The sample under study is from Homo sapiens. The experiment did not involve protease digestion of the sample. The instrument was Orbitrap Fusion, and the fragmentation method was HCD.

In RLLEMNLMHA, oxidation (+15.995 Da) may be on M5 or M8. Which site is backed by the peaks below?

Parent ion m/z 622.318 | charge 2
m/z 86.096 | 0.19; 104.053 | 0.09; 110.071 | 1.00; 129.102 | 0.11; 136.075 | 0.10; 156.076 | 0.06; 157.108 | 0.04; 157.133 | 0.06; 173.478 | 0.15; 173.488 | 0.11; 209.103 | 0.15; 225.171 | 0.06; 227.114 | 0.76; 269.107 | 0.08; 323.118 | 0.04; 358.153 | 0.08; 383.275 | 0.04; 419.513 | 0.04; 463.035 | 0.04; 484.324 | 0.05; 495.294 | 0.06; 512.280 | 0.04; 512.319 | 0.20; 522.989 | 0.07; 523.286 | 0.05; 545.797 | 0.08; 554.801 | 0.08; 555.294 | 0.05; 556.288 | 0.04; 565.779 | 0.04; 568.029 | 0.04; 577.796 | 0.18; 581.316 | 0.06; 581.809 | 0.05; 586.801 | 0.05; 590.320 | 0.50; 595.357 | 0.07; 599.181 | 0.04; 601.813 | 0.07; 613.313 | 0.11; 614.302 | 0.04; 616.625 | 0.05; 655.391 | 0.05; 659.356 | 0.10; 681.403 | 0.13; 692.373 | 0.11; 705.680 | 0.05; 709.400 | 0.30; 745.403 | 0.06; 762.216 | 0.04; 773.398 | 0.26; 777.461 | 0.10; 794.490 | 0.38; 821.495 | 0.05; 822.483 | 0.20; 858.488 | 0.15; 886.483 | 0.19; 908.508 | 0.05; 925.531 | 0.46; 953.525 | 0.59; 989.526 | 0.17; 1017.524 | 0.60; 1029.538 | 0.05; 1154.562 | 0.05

The site that agrees with b5+ at 659.356, b6+ at 773.398 and b7+ at 886.483 is M5 and not M8. The residue carrying it is M5: RLLEM[Oxidation]NLMHA.

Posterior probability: 99%
Peak identities:
86.096 Imm-L/I
104.053 Imm-M
110.071 Imm-H
209.103 y2-H2O+
227.114 y2+
269.107 internal MH
358.153 y3+
383.275 b3+
484.324 a4+
495.294 b4-NH3+
512.319 b4+
577.796 b9++
590.320 p-CH4SO++
595.357 b5-CH4SO+
613.313 p-H2O++
659.356 b5+
709.400 b6-CH4SO+
745.403 a6+
773.398 b6+
822.483 b7-CH4SO+
858.488 a7+
886.483 b7+
953.525 b8-CH4SO+
989.526 a8+
1017.524 b8+